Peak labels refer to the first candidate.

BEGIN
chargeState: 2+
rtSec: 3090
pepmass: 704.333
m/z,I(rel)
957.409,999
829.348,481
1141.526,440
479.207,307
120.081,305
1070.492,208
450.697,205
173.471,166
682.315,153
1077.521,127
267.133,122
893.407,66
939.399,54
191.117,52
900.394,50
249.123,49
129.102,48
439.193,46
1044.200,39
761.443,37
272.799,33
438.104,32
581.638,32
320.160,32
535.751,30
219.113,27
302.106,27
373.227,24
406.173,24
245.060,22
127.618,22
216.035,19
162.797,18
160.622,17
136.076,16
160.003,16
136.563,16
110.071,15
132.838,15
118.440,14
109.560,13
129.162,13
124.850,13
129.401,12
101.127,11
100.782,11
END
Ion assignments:
m/z 957.409: b10
m/z 829.348: b8
m/z 1141.526: b12
m/z 479.207: b10++
m/z 120.081: imm F
m/z 1070.492: b11
m/z 450.697: b9++
m/z 682.315: b7
m/z 267.133: y2
m/z 893.407: b10-CH4SO
m/z 939.399: b10-H2O
m/z 191.117: int AF-CO
m/z 900.394: b9
m/z 249.123: y2-H2O
m/z 439.193: b4
m/z 320.160: y3-H2O
m/z 535.751: b11++
m/z 219.113: int AF
m/z 406.173: b8-H2O++
m/z 110.071: imm H
ID: HSVDTAAM(ox)AGLAFT - near certain, 99%
Mods: oxidation on M8
Monoisotopic mass: 1406.6500 Da
Explained intensity: 82%
Cleavages seen: 7 of 13
From protein: Transcobalamin-2 (TCN2, P20062)

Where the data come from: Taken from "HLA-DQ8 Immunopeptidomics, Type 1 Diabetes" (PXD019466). The origin of the sample is Homo sapiens. Sample details: material: B lymphoblastoid cells (EBV-transformed), HLA-DQ8 immunopurified peptides; extract: anti-HLA-DQ immunoaffinity, acid elution. The analysis was done without digesting the sample with a protease. Tandem mass spectra were obtained on Orbitrap Fusion.